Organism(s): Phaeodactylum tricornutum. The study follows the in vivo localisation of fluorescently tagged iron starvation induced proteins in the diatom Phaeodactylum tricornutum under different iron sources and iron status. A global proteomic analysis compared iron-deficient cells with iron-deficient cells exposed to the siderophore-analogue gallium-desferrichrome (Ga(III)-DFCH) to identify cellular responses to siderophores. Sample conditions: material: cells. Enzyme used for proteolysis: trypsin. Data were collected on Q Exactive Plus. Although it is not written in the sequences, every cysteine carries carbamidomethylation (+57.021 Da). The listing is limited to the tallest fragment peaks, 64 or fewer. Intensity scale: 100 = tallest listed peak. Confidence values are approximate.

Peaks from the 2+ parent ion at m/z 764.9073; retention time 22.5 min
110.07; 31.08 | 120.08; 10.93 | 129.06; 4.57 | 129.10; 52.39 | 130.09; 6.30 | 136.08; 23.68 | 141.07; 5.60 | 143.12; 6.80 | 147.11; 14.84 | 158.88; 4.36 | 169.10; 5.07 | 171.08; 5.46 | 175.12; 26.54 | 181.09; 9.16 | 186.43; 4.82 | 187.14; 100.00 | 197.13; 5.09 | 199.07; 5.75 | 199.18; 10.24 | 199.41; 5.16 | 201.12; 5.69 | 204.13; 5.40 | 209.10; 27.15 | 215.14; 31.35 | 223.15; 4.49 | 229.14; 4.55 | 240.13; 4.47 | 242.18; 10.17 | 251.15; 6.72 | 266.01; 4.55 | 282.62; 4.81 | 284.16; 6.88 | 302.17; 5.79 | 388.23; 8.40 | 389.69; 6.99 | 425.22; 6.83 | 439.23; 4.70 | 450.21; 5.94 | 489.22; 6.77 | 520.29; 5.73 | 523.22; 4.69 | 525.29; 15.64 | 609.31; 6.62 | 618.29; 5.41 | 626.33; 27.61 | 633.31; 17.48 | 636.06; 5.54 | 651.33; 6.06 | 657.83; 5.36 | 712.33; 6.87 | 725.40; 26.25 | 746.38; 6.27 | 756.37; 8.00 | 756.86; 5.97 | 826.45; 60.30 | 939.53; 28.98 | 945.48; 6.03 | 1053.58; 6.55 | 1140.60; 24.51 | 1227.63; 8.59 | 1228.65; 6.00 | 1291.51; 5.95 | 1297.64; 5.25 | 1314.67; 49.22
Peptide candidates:
#1 TISSSNLTVTHNVR (99%)
Elemental formula: C63H109N21O23
Precursor error: -0.3 ppm
Protein's organism: Phaeodactylum tricornutum
Observed mass: 1527.800 Da
Peak identities: 187.14 a2; 826.45 y7; 1314.67 y12; 215.14 b2; 110.07 Imm-H; 939.53 y8; 626.33 y5; 175.12 y1; 725.40 y6; 1140.60 y10; 525.29 y4; 1227.63 y11; 388.23 y3; 284.16 b3-H2O; 609.31 y5-NH3; 1053.58 y9; 302.17 b3; 201.12 int(IS); 657.83 y12++; 1297.64 y12-NH3; 197.13 b2-H2O; 439.23 int(TVTH)